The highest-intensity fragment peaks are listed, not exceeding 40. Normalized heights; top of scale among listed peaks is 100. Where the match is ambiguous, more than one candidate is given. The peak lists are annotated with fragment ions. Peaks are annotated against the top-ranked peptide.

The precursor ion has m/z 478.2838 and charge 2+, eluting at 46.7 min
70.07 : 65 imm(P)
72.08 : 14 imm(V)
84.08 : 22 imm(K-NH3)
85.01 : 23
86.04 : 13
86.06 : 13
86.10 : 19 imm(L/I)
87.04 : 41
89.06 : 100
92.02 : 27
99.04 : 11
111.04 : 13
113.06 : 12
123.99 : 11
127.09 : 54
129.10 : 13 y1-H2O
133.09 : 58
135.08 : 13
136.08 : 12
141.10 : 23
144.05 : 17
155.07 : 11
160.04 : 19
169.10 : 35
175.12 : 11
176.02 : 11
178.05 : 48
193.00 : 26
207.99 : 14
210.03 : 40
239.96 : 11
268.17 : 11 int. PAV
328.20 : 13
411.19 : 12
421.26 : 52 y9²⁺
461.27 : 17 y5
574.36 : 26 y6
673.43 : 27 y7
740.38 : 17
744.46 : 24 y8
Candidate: (+43.01)-APAVITGGVK
How sure: fairly confident, 90%
Next best: none
Modified residues: carbamylation on the N-terminus
Monoisotopic mass: 954.5498 Da
Bond coverage: 5 of 9
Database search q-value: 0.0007
Observed mass: 954.553 Da
Order not shown by the fragments: T6-K10

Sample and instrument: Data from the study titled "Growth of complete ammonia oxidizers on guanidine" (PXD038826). The sample under study is from Candidatus Nitrospira inopinata. Proteolytic enzyme: trypsin. Data were collected with HCD fragmentation on Q Exactive HF.